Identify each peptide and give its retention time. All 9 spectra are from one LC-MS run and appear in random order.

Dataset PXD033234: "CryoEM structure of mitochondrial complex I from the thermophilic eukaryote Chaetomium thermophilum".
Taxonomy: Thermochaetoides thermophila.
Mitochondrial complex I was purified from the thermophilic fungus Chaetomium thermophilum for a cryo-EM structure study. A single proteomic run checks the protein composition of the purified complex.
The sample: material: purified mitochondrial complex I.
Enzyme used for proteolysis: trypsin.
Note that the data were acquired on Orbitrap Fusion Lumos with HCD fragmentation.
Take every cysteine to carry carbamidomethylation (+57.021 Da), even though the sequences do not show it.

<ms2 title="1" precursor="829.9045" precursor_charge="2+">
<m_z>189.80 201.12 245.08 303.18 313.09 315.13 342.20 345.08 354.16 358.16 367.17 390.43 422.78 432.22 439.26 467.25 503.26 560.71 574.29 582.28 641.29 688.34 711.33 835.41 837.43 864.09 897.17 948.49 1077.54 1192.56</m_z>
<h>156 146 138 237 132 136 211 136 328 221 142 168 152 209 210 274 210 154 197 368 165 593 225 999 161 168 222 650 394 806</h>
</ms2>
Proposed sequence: (-17.03)-QELLDEIFNAAEQR
Chance of being right: 99%
Peaks accounted for:
| m/z | ion |
|---|---|
| 245.08 | int. DE |
| 303.18 | y2 |
| 342.20 | int. LLD |
| 354.16 | b3 |
| 358.16 | int. LDE |
| 432.22 | y3 |
| 439.26 | a4 |
| 467.25 | b4 |
| 503.26 | y4 |
| 574.29 | y5 |
| 582.28 | b5 |
| 688.34 | y6 |
| 711.33 | b6 |
| 835.41 | y7 |
| 948.49 | y8 |
| 1077.54 | y9 |
| 1192.56 | y10 |
Recorded at 59.2 min

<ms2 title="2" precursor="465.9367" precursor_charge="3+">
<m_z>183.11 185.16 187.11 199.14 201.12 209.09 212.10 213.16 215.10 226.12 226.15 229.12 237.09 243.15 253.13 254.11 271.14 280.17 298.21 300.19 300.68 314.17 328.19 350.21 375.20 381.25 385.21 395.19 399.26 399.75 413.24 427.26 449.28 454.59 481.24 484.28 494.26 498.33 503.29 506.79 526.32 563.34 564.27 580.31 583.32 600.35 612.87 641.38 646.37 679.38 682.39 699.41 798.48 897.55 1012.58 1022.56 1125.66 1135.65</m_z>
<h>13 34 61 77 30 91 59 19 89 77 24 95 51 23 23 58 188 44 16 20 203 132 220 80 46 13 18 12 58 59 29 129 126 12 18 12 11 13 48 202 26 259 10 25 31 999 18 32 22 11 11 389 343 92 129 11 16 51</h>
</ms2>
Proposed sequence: NGVLDVVVPKAER
Chance of being right: 99%
Peaks accounted for:
| m/z | ion |
|---|---|
| 185.16 | int. VL-28 |
| 187.11 | int. DV-28 |
| 199.14 | int. VV |
| 201.12 | int. LD-28 |
| 213.16 | int. VL |
| 215.10 | int. DV |
| 226.15 | int. PK |
| 229.12 | int. LD |
| 243.15 | a3 |
| 253.13 | b3-18 |
| 254.11 | b3-17 |
| 271.14 | b3 |
| 298.21 | int. VVV |
| 300.68 | y5^2 |
| 314.17 | int. DVV |
| 328.19 | int. VLD |
| 350.21 | y6^2 |
| 375.20 | y3 |
| 385.21 | int. GVLD |
| 399.75 | y7^2 |
| 413.24 | int. DVVV |
| 427.26 | int. VLDV |
| 449.28 | y8^2 |
| 481.24 | b5-18 |
| 503.29 | y4 |
| 506.79 | y9^2 |
| 563.34 | y10^2 |
| 580.31 | b6-18 |
| 583.32 | y5-17 |
| 600.35 | y5 |
| 612.87 | y11^2 |
| 641.38 | y12^2 |
| 679.38 | b7-18 |
| 682.39 | y6-17 |
| 699.41 | y6 |
| 798.48 | y7 |
| 897.55 | y8 |
| 1012.58 | y9 |
| 1125.66 | y10 |
Recorded at 36.8 min

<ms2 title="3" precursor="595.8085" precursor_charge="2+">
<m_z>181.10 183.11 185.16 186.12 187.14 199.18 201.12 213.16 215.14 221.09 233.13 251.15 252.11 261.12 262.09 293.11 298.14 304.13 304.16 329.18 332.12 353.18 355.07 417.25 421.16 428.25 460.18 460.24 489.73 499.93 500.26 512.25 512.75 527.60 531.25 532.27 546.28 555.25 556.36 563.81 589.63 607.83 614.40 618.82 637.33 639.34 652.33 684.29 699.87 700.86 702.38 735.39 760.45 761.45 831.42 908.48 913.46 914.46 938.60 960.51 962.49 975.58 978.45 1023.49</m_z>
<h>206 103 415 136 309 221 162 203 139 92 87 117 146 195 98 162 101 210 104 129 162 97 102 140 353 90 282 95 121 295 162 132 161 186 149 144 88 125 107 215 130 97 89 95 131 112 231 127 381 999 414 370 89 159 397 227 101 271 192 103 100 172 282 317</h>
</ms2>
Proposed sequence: VLM(+15.99)EGLDLER
Chance of being right: 99%
Peaks accounted for:
| m/z | ion |
|---|---|
| 185.16 | a2 |
| 213.16 | b2 |
| 304.16 | y2 |
| 417.25 | y3 |
| 489.73 | y8^2 |
| 532.27 | y4 |
| 702.38 | y6 |
| 831.42 | y7 |
| 914.46 | y8-64 |
| 978.45 | y8 |
Recorded at 35.1 min

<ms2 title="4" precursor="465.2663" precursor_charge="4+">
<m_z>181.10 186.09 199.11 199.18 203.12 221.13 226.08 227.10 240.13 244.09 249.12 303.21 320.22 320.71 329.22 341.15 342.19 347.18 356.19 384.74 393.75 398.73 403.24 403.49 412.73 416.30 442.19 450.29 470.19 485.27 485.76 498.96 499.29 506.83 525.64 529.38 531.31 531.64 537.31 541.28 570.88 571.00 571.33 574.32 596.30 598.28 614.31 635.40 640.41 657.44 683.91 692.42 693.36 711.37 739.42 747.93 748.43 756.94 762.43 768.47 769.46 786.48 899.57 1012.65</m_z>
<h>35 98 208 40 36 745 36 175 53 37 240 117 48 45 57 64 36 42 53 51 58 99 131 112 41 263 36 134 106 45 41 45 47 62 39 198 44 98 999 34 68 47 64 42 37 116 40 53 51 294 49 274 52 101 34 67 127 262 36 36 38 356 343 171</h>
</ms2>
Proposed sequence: FTPENEKIIEQILKR
Chance of being right: 99%
Peaks accounted for:
| m/z | ion |
|---|---|
| 181.10 | int. TP-18 |
| 199.11 | int. TP |
| 221.13 | a2 |
| 226.08 | int. EN-18 |
| 227.10 | int. PE |
| 244.09 | int. EN |
| 249.12 | b2 |
| 303.21 | y2 |
| 320.71 | y5-17^2 |
| 329.22 | y5^2 |
| 341.15 | int. PEN |
| 384.74 | y6-18^2 |
| 393.75 | y6^2 |
| 403.24 | y13^4 |
| 403.49 | y13^4 isotope |
| 416.30 | y3 |
| 442.19 | int. TPEN |
| 450.29 | y7^2 |
| 470.19 | int. PENE |
| 485.27 | int. NEKI |
| 506.83 | y8^2 |
| 529.38 | y4 |
| 537.31 | y13^3 |
| 570.88 | y9^2 |
| 571.00 | y14^3 |
| 571.33 | y14^3 isotope |
| 598.28 | int. PENEK |
| 635.40 | y10^2 |
| 640.41 | y5-17 |
| 657.44 | y5 |
| 683.91 | y11-17^2 |
| 692.42 | y11^2 |
| 711.37 | int. PENEKI |
| 747.93 | y12-18^2 |
| 748.43 | y12-17^2 |
| 756.94 | y12^2 |
| 768.47 | y6-18 |
| 769.46 | y6-17 |
| 786.48 | y6 |
| 899.57 | y7 |
| 1012.65 | y8 |
Recorded at 40.1 min

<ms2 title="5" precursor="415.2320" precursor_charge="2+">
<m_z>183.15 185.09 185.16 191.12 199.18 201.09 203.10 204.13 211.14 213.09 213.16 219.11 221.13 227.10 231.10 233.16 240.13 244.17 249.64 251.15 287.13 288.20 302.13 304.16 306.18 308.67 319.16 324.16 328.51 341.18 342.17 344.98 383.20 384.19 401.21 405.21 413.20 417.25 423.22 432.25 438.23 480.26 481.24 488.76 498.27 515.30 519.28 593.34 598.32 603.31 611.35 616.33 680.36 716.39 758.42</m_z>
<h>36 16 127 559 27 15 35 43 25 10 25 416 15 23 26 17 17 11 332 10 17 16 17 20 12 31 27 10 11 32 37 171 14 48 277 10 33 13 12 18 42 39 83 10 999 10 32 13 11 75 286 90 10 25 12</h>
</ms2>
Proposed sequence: AFLPPER
Chance of being right: 99%
Peaks accounted for:
| m/z | ion |
|---|---|
| 183.15 | int. LP-28 |
| 191.12 | a2 |
| 211.14 | int. LP |
| 219.11 | b2 |
| 227.10 | int. PE |
| 249.64 | y4^2 |
| 287.13 | y2-17 |
| 304.16 | y2 |
| 306.18 | y5^2 |
| 324.16 | int. PPE |
| 383.20 | y3-18 |
| 384.19 | y3-17 |
| 401.21 | y3 |
| 480.26 | y4-18 |
| 481.24 | y4-17 |
| 498.27 | y4 |
| 593.34 | y5-18 |
| 611.35 | y5 |
| 758.42 | y6 |
Recorded at 31.1 min

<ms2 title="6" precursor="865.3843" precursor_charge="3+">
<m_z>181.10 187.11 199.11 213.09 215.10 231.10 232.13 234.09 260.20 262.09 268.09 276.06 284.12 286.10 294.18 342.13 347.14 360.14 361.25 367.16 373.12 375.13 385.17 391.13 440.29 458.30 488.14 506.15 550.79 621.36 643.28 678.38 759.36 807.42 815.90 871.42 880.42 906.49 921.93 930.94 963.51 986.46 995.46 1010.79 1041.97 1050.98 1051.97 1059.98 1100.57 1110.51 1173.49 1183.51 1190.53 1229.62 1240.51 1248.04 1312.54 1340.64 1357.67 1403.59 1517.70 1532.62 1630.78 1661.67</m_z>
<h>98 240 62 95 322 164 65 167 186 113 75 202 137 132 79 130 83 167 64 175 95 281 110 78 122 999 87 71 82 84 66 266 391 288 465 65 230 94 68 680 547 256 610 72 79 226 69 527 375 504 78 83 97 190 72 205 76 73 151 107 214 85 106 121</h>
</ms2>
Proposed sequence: VDCTEETELCQEHGVEGYPTLK
Chance of being right: 99%
Peaks accounted for:
| m/z | ion |
|---|---|
| 181.10 | int. PT-18 |
| 187.11 | a2 |
| 199.11 | int. PT |
| 213.09 | int. TE-18 |
| 215.10 | b2 |
| 231.10 | int. TE |
| 234.09 | int. CT-28 |
| 260.20 | y2 |
| 262.09 | int. CT |
| 276.06 | int. DC |
| 342.13 | int. TEE-18 |
| 347.14 | a3 |
| 360.14 | int. TEE |
| 361.25 | y3 |
| 373.12 | int. CTE-18 |
| 375.13 | b3 |
| 391.13 | int. CTE |
| 440.29 | y4-18 |
| 458.30 | y4 |
| 506.15 | int. DCTE |
| 550.79 | y10^2 |
| 621.36 | y5 |
| 678.38 | y6 |
| 759.36 | y13^2 |
| 807.42 | y7 |
| 815.90 | y14^2 |
| 871.42 | y15-18^2 |
| 880.42 | y15^2 |
| 906.49 | y8 |
| 921.93 | y16-18^2 |
| 930.94 | y16^2 |
| 963.51 | y9 |
| 986.46 | y17-18^2 |
| 995.46 | y17^2 |
| 1050.98 | y18-18^2 |
| 1059.98 | y18^2 |
| 1100.57 | y10 |
| 1110.51 | y19^2 |
| 1190.53 | y20^2 |
| 1229.62 | y11 |
| 1248.04 | y21^2 |
| 1340.64 | y12-17 |
| 1357.67 | y12 |
| 1517.70 | y13 |
| 1630.78 | y14 |
Recorded at 34.0 min

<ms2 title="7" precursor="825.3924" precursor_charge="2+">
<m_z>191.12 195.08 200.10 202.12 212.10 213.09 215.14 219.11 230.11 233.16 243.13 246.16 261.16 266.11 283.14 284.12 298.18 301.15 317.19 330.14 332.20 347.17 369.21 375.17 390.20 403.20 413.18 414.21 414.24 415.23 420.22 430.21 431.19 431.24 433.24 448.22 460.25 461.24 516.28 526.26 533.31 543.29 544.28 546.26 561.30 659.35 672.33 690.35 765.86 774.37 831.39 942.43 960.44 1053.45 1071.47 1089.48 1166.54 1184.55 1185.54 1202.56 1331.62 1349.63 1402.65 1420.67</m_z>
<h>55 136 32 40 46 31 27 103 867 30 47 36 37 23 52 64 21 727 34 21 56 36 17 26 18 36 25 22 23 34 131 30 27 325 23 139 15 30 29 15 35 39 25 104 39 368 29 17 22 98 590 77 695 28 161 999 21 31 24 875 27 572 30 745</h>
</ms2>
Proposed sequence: TQAFLEEGDLDNAAR
Chance of being right: 99%
Peaks accounted for:
| m/z | ion |
|---|---|
| 191.12 | int. AF-28 |
| 200.10 | int. QA |
| 202.12 | a2 |
| 212.10 | b2-18 |
| 213.09 | b2-17 |
| 215.14 | int. LE-28 |
| 219.11 | int. AF |
| 230.11 | b2 |
| 233.16 | int. FL-28 |
| 243.13 | int. LE |
| 246.16 | y2 |
| 261.16 | int. FL |
| 283.14 | b3-18 |
| 284.12 | b3-17 |
| 301.15 | b3 |
| 317.19 | y3 |
| 332.20 | int. AFL |
| 347.17 | int. QAF |
| 390.20 | int. FLE |
| 414.21 | y4-17 |
| 420.22 | a4 |
| 430.21 | b4-18 |
| 431.19 | b4-17 |
| 431.24 | y4 |
| 448.22 | b4 |
| 460.25 | int. QAFL |
| 461.24 | int. AFLE |
| 533.31 | a5 |
| 543.29 | b5-18 |
| 544.28 | b5-17 |
| 546.26 | y5 |
| 561.30 | b5 |
| 659.35 | y6 |
| 672.33 | b6-18 |
| 690.35 | b6 |
| 765.86 | y14-18^2 |
| 774.37 | y7 |
| 831.39 | y8 |
| 942.43 | y9-18 |
| 960.44 | y9 |
| 1071.47 | y10-18 |
| 1089.48 | y10 |
| 1184.55 | y11-18 |
| 1185.54 | y11-17 |
| 1202.56 | y11 |
| 1331.62 | y12-18 |
| 1349.63 | y12 |
| 1402.65 | y13-18 |
| 1420.67 | y13 |
Recorded at 36.3 min

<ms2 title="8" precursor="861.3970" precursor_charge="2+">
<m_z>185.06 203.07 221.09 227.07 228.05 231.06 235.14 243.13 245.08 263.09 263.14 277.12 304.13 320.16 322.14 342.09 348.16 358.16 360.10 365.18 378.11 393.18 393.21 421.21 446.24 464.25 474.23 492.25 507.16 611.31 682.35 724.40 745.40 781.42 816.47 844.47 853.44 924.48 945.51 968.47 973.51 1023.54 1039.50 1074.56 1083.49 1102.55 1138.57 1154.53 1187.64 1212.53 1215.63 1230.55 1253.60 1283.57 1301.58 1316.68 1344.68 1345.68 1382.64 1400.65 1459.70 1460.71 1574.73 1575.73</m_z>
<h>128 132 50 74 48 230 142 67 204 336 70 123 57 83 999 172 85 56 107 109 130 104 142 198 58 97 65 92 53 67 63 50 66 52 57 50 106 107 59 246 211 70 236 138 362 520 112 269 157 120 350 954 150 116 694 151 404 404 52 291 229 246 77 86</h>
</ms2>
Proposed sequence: TGYVAPRVEELEDDE
Chance of being right: 99%
Peaks accounted for:
| m/z | ion |
|---|---|
| 203.07 | int. DD-28 |
| 221.09 | int. GY |
| 231.06 | int. DD |
| 235.14 | int. YV-28 |
| 243.13 | int. EL |
| 245.08 | y2-18 |
| 263.09 | y2 |
| 263.14 | int. YV |
| 304.13 | b3-18 |
| 320.16 | int. GYV |
| 322.14 | b3 |
| 358.16 | int. VEE |
| 360.10 | y3-18 |
| 378.11 | y3 |
| 393.21 | a4 |
| 421.21 | b4 |
| 464.25 | a5 |
| 474.23 | b5-18 |
| 492.25 | b5 |
| 507.16 | y4 |
| 611.31 | int. PRVEE |
| 724.40 | int. PRVEEL |
| 745.40 | b7 |
| 816.47 | a8 |
| 844.47 | b8 |
| 945.51 | a9 |
| 973.51 | b9 |
| 1074.56 | a10 |
| 1102.55 | b10 |
| 1187.64 | a11 |
| 1212.53 | y10-18 |
| 1215.63 | b11 |
| 1230.55 | y10 |
| 1283.57 | y11-18 |
| 1301.58 | y11 |
| 1316.68 | a12 |
| 1344.68 | b12 |
| 1345.68 | b12 isotope |
| 1382.64 | y12-18 |
| 1400.65 | y12 |
| 1459.70 | b13 |
| 1460.71 | b13 isotope |
| 1574.73 | b14 |
| 1575.73 | b14 isotope |
Recorded at 35.4 min

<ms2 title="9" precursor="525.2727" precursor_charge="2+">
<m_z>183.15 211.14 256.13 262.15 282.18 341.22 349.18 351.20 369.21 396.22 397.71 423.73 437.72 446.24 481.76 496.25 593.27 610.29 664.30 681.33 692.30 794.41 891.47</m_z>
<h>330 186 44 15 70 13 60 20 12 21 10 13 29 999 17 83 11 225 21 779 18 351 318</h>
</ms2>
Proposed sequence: SAPLANFSSR
Chance of being right: 99%
Peaks accounted for:
| m/z | ion |
|---|---|
| 183.15 | int. PL-28 |
| 211.14 | int. PL |
| 256.13 | b3 |
| 262.15 | y2 |
| 282.18 | int. APL |
| 341.22 | a4 |
| 349.18 | y3 |
| 351.20 | b4-18 |
| 369.21 | b4 |
| 396.22 | int. PLAN |
| 397.71 | y7^2 |
| 437.72 | y8-17^2 |
| 446.24 | y8^2 |
| 481.76 | y9^2 |
| 496.25 | y4 |
| 593.27 | y5-17 |
| 610.29 | y5 |
| 664.30 | y6-17 |
| 681.33 | y6 |
| 794.41 | y7 |
| 891.47 | y8 |
Recorded at 31.2 min